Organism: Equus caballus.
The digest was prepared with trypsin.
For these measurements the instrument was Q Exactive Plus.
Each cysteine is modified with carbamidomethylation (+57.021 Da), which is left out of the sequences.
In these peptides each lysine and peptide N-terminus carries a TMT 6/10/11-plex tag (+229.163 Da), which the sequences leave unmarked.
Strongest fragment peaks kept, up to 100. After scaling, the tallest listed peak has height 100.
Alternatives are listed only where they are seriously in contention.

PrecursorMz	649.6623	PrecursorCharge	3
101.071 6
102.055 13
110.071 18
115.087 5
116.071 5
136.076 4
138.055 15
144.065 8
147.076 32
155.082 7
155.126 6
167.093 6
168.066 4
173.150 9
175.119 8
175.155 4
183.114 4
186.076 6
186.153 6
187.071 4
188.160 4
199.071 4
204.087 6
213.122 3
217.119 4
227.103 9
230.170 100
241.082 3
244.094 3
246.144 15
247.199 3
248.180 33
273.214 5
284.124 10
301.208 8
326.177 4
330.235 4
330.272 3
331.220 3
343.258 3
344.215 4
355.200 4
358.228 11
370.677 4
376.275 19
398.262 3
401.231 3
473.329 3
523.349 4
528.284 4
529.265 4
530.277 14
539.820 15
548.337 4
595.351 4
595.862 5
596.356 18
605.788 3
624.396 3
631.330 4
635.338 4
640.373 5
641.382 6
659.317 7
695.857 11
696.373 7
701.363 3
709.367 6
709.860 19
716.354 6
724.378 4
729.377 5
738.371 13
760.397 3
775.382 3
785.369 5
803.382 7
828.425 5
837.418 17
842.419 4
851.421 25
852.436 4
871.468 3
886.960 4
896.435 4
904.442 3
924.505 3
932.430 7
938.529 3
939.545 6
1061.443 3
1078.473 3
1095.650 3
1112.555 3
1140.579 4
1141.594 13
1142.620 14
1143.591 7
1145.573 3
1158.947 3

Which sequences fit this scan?
GNEEGSEEKGPEVQ
Confidence in the match: almost certain, 99%

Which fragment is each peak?
147.076 (y1), 246.144 (y2), 529.265 (y5), 709.367 (y11++), 401.231 (b2), 530.277 (b3), 659.317 (b4), 716.354 (b5), 803.382 (b6), 932.430 (b7), 1061.443 (b8), 709.860 (b9++), 738.371 (b10++), 851.421 (b12++), 785.369 (b6-H2O), 729.377 (b10-H2O++), 842.419 (b12-H2O++), 775.382 (a6), 284.124 (int(GPE)), 641.382 (int(EKGP)), 101.071 (imm Q), 102.055 (imm E), 230.170 (cleaved tag)

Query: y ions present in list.
y1, y2, y5 and y11.

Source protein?
Palmitoyltransferase (SFN, F7CIM1), residues 307 to 320 (not unique: other genes encoding it, 3).